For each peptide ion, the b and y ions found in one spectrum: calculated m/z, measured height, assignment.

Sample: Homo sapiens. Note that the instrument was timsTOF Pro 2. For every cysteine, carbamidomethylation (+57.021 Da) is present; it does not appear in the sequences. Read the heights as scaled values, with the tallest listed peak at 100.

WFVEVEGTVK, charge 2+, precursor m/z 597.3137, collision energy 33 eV
246.181 72 (y2); 334.155 100 (b2); 404.250 33 (y4); 533.293 25 (y5); 562.266 64 (b4);
632.361 80 (y6); 761.404 54 (y7); 860.472 57 (y8); 1007.541 33 (y9); 1047.515 32 (b9)

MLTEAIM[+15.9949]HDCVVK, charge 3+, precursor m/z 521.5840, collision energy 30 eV
245.132 65 (b2); 346.180 80 (b3); 452.704 52 (y7^2); 505.280 41 (y4); 509.246 72 (y8^2);
544.765 92 (y9^2); 546.259 33 (b5); 609.286 82 (y10^2); 609.751 19 (b10^2); 620.307 51 (y5);
659.343 21 (b6); 659.810 100 (y11^2); 716.352 67 (y12^2); 757.366 68 (y6); 904.402 32 (y7);
1017.486 29 (y8)

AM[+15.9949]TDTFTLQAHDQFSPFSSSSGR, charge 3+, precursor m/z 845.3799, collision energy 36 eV
219.080 34 (b2); 232.140 7 (y2); 319.172 8 (y3); 320.127 27 (b3); 364.172 12 (y7^2);
406.204 17 (y4); 412.698 24 (y8^2); 435.154 44 (b4); 456.215 14 (y9^2); 493.237 16 (y5);
536.202 41 (b5); 580.269 39 (y6); 593.778 11 (y11^2); 617.282 11 (b11^2); 651.291 1 (y12^2);
674.796 4 (b12^2); 683.271 15 (b6); 719.821 13 (y13^2); 727.337 16 (y7); 738.825 26 (b13^2);
755.339 12 (y14^2); 784.318 5 (b7); 812.359 6 (b14^2); 819.369 35 (y15^2); 824.390 66 (y8);
855.875 21 (b15^2); 875.911 26 (y16^2); 897.402 5 (b8); 911.422 25 (y9); 926.435 51 (y17^2);
977.936 5 (b17^2); 999.969 36 (y18^2); 1025.461 5 (b9); 1050.493 29 (y19^2); 1058.490 12 (y10);
1064.968 6 (b19^2); 1096.498 1 (b10); 1108.006 37 (y20^2); 1108.484 8 (b20^2); 1152.000 7 (b21^2);
1158.530 100 (y21^2); 1186.549 8 (y11); 1232.048 7 (y22^2); 1233.557 4 (b11); 1301.576 4 (y12);
1348.584 3 (b12); 1438.635 3 (y13); 1476.642 2 (b13); 1509.672 4 (y14); 1637.730 5 (y15)

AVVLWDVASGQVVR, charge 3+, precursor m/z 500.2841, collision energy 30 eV
270.181 73 (b3); 383.265 73 (b4); 558.336 42 (y5); 569.345 85 (b5); 645.368 44 (y6);
716.405 100 (y7); 815.473 64 (y8); 854.477 51 (b8); 930.500 46 (y9)

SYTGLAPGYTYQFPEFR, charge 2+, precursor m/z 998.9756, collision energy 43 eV
409.172 75 (b4); 522.256 58 (b5); 548.283 50 (y4); 593.293 67 (b6); 695.351 46 (y5);
747.367 50 (b8); 823.410 65 (y6); 986.473 100 (y7); 1087.521 37 (y8); 1307.605 87 (y10);
1404.658 54 (y11)

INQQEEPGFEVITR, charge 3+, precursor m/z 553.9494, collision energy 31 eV
276.167 36 (y2); 356.193 44 (b3); 382.719 17 (y6^2); 389.251 64 (y3); 459.756 50 (y8^2);
484.251 34 (b4); 488.319 45 (y4); 613.294 36 (b5); 617.362 100 (y5); 742.337 31 (b6);
764.430 78 (y6); 821.452 37 (y7); 839.389 8 (b7); 896.411 17 (b8); 918.504 90 (y8);
1176.589 23 (y10); 1304.648 15 (y11)